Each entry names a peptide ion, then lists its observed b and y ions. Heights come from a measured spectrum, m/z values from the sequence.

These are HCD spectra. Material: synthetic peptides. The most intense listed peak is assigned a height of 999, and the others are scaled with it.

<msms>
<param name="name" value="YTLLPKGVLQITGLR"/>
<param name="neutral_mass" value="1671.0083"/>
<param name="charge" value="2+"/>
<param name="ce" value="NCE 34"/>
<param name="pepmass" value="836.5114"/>
<mzs>175.1190 265.1183 345.2245 378.2024 446.2722 491.2864 542.8455 559.3562 591.3719 647.9139 664.4028 687.4148 800.4988 899.5673 956.5887 1084.6837 1181.7365 1294.8206 1407.9045</mzs>
<intensities>50 200 20 110 40 20 90 40 240 50 10 70 120 50 310 90 999 70 30</intensities>
<annotation>"y1" "b2" "y3" "b3" "y4" "b4" "y10(2+)" "y5" "y11(2+)" "y12(2+)" "b12(2+)" "y6" "y7" "y8" "y9" "y10" "y11" "y12" "y13"</annotation>
</msms>

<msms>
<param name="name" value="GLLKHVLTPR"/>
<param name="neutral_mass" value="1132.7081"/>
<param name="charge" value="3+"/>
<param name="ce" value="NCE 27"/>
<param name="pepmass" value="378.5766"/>
<mzs>171.1128 175.1190 243.6554 272.1717 275.1790 293.1896 324.7132 361.7190 373.2194 381.2552 412.2918 425.7665 431.7791 482.3085 486.3035 538.8506 549.3508 585.3719 648.4191 722.4308</mzs>
<intensities>140 100 10 260 130 30 60 999 629 40 40 290 20 659 779 20 200 320 120 210</intensities>
<annotation>"b2" "y1" "y4(2+)" "y2" "b5(2+)" "y5(2+)" "b6(2+)" "y6(2+)" "y3" "b7(2+)" "b4" "y7(2+)" "b8(2+)" "y8(2+)" "y4" "y9(2+)" "b5" "y5" "b6" "y6"</annotation>
</msms>

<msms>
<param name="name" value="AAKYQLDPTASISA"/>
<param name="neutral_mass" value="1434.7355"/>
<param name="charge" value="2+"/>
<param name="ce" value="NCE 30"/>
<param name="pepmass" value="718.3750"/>
<mzs>143.0815 177.0870 271.1765 290.1711 377.2031 395.7083 434.2398 444.2347 494.7585 530.2771 562.2984 573.7931 646.3406 673.8512 675.3824 761.3676 790.4094 887.4622 988.5098 1059.5470 1146.5790 1259.6631</mzs>
<intensities>90 929 90 130 50 50 220 90 140 140 260 240 250 170 430 40 999 40 150 280 579 170</intensities>
<annotation>"b2" "y2" "b3" "y3" "y4" "b7(2+)" "b4" "b8(2+)" "b9(2+)" "b10(2+)" "b5" "b11(2+)" "y7" "b13(2+)" "b6" "y8" "b7" "b8" "b9" "b10" "b11" "b12"</annotation>
</msms>

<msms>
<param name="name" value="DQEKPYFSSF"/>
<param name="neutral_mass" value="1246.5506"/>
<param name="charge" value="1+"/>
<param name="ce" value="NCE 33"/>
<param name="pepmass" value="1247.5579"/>
<mzs>166.0863 244.0928 253.1183 340.1503 373.1354 487.2187 501.2303 598.2831 650.2820 747.3348 761.3464 875.4298 908.4149 995.4469 1004.4724 1082.4789 1132.5310</mzs>
<intensities>40 999 190 70 619 170 110 160 50 839 120 210 120 50 40 30 30</intensities>
<annotation>"y1" "b2" "y2" "y3" "b3" "y4" "b4" "b5" "y5" "y6" "b6" "y7" "b7" "b8" "y8" "b9" "y9"</annotation>
</msms>

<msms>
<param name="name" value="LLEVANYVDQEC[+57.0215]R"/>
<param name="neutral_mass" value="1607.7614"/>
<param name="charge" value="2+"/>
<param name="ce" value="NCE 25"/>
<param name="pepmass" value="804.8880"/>
<mzs>175.1190 227.1754 356.2180 455.2864 464.1922 526.3235 592.2508 627.2826 691.8039 707.2777 748.3459 803.4298 806.3461 969.4095 1083.4524 1154.4895 1253.5579 1382.6005</mzs>
<intensities>170 500 599 270 100 90 170 110 70 609 80 150 759 430 769 999 420 240</intensities>
<annotation>"y1" "b2" "b3" "b4" "y3" "b5" "y4" "y10(2+)" "y11(2+)" "y5" "y12(2+)" "b7" "y6" "y7" "y8" "y9" "y10" "y11"</annotation>
</msms>

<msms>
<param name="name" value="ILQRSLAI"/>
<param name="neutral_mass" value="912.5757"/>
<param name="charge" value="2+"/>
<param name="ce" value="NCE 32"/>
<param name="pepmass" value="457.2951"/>
<mzs>132.1019 203.1390 227.1754 299.6872 511.3351 559.3562 598.3671 687.4148 711.4512 782.4883 800.4988</mzs>
<intensities>320 160 100 20 50 110 210 999 260 340 629</intensities>
<annotation>"y1" "y2" "b2" "b5(2+)" "b4" "y5" "b5" "y6" "b6" "b7" "y7"</annotation>
</msms>

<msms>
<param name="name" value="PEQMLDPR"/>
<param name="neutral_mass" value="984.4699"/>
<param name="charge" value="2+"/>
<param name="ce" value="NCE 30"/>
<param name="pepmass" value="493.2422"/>
<mzs>175.1190 227.1026 272.1717 355.1612 486.2017 500.2827 599.2858 631.3232 714.3127 759.3818 888.4244</mzs>
<intensities>70 110 999 160 40 10 20 30 100 70 60</intensities>
<annotation>"y1" "b2" "y2" "b3" "b4" "y4" "b5" "y5" "b6" "y6" "y7"</annotation>
</msms>

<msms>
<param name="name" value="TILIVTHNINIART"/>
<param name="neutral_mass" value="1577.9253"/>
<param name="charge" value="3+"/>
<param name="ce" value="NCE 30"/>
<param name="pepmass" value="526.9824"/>
<mzs>120.0655 215.1390 276.1666 328.2231 347.2037 441.3072 460.2878 469.7620 520.2858 569.8200 574.3307 626.3621 682.9041 687.4148 739.4461 801.4577 892.5251 938.5167 1039.5643 1138.6327</mzs>
<intensities>40 390 20 110 50 10 30 260 300 440 140 350 999 80 20 200 10 110 140 80</intensities>
<annotation>"y1" "b2" "y2" "b3" "y3" "b4" "y4" "y8(2+)" "y9(2+)" "y10(2+)" "y5" "y11(2+)" "y12(2+)" "y6" "y13(2+)" "y7" "b8" "y8" "y9" "y10"</annotation>
</msms>

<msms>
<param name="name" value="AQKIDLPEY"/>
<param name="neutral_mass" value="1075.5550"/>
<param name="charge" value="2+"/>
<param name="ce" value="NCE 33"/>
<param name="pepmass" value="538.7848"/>
<mzs>182.0812 200.1030 311.1237 328.1979 335.2001 383.7265 408.1765 441.2820 521.2606 556.3090 669.3930 766.4457 877.4666 895.4883</mzs>
<intensities>999 300 90 80 20 70 879 230 130 440 949 60 310 260</intensities>
<annotation>"y1" "b2" "y2" "b3" "b6(2+)" "b7(2+)" "y3" "b4" "y4" "b5" "b6" "b7" "y7" "b8"</annotation>
</msms>